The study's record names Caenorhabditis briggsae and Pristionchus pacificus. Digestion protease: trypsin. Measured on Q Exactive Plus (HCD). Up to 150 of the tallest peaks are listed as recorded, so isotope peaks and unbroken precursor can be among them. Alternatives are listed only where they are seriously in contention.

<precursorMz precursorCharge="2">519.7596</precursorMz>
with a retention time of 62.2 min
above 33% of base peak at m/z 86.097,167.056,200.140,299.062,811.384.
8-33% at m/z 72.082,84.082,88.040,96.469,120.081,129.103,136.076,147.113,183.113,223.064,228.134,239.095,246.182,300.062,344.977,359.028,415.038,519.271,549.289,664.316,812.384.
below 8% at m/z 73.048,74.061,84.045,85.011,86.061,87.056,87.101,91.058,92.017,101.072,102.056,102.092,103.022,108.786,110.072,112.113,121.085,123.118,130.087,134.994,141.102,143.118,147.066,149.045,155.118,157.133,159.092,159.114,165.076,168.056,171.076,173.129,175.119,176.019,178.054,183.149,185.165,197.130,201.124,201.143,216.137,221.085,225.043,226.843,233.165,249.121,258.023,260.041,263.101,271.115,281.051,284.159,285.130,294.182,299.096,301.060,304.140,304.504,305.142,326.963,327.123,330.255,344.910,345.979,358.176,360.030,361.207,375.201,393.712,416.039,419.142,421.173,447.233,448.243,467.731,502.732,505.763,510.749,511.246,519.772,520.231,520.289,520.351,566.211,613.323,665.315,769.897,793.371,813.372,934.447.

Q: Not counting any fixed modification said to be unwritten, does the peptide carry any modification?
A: No.

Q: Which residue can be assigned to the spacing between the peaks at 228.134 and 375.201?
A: The two peaks differ by 147.067; this matches phenylalanine (F), residue mass 147.068.

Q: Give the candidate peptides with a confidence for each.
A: NLFDTSDVK - 99%

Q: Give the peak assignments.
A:
mz,ion
147.113,y(1)
246.182,y(2)
361.207,y(3)
448.243,y(4)
549.289,y(5)
664.316,y(6)
811.384,y(7)
228.134,b(2)
375.201,b(3)
129.103,y(1)-H2O
130.087,y(1)-NH3
793.371,y(7)-H2O
358.176,b(3)-NH3
87.056,a(1)
200.140,a(2)
510.749,parent-H2O(2+)
263.101,internal-FD
419.142,internal-DTSD
72.082,imm. V
74.061,imm. T
84.082,imm. K-NH3
86.097,imm. L/I
88.040,imm. D
120.081,imm. F
87.101,imm. L/I 13C
121.085,imm. F 13C
201.143,a(2) 13C
511.246,parent-H2O(2+) 13C
665.315,y(6) 13C
812.384,y(7) 13C

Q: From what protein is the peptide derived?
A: Ina-1 (WBGene00092039, A0A2A6BQ80, Pristionchus pacificus), residues 262 to 270.

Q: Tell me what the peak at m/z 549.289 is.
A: The peak at m/z 549.289 is the ion y(5), which here means the last 5 residues (TSDVK), charge 1+.

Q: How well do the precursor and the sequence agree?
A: Computed m/z 519.7587, giving +1.6 ppm error.